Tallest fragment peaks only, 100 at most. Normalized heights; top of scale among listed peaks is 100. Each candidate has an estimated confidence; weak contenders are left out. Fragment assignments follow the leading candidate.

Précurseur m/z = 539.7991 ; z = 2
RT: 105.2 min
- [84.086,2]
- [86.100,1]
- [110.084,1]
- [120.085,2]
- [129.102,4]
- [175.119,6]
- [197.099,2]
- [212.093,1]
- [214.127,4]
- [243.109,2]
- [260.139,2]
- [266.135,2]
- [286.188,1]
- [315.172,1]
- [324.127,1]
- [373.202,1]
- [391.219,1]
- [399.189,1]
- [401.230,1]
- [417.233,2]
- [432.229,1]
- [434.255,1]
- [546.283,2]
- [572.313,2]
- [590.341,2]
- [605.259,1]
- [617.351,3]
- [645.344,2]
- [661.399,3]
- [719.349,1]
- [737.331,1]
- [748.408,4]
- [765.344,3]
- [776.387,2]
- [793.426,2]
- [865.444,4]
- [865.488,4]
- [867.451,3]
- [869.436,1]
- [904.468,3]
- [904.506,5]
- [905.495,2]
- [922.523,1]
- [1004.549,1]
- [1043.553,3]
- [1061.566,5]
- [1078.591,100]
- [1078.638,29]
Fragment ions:
175.119  y1 +R
434.255  y3 +MK
590.341  y5 +GV
865.488  y8 +GFA
214.127  b2 +GR
546.283  b6
645.344  b7 +V
776.387  b8 +M
904.468  b9 +K
286.188  y2-NH3
417.233  y3-NH3
1004.549  y9-NH3
197.099  b2-NH3
617.351  a7
1078.591  precursor
Ranking: {"GRGFAGVMKR": 0.90}
Theoretical neutral mass: 1077.5866 Da
Matched intensity: 59%
Backbone bonds with an ion: 6 of 9
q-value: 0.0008
Species: Helicobacter pylori
Residues whose order the peaks leave open: G1-R2, G3-A5

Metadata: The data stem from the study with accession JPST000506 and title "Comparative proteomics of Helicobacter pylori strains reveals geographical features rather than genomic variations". Sample details: organism: Helicobacter pylori. The peptides result from digestion with trypsin.